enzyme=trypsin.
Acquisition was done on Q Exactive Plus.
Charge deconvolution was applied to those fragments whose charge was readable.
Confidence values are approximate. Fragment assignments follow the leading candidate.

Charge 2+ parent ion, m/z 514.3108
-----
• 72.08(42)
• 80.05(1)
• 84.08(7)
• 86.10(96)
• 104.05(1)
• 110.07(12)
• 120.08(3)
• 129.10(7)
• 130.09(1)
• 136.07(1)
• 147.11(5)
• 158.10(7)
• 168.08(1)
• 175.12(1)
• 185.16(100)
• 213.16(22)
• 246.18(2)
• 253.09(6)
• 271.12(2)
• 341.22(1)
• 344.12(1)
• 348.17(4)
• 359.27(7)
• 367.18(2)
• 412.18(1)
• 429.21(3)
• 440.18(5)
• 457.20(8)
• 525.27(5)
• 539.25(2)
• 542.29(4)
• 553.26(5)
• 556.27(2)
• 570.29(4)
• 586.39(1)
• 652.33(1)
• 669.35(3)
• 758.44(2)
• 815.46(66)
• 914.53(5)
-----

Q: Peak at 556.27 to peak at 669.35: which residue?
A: Taking the difference yields 113.08, in agreement with leucine or isoleucine (L/I), residue mass 113.08.

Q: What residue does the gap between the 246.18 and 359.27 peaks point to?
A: The separation is 113.09, consistent with leucine or isoleucine (L/I) at residue mass 113.08.

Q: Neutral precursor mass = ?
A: It comes to 1026.607 Da, via (m/z − 1.00728) × 2.

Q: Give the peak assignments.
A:
147.11  y1 +K
246.18  y2 +V
359.27  y3 +I
586.39  y5 +NI
758.44  y7 +GD
815.46  y8 +G
914.53  y9 +V
213.16  b2 +LV
556.27  b6
669.35  b7 +I
129.10  y1-H2O
130.09  y1-NH3
539.25  b6-NH3
652.33  b7-NH3
185.16  a2
341.22  int(NII)
344.12  int(GGDN)
72.08  immonium V
84.08  immonium K-NH3
86.10  immonium L/I

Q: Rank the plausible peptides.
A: LVGGDNIIVK 99%

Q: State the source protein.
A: Translation initiation factor 1A (eIF-1a1, A0A060HHZ2), residues 34 to 43 (other genes whose proteins hold it: 1).

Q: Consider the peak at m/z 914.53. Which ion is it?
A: The signal at m/z 914.53 corresponds to y9, namely the last 9 residues (VGGDNIIVK), charge 1+.

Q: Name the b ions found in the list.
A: b2, b6 and b7.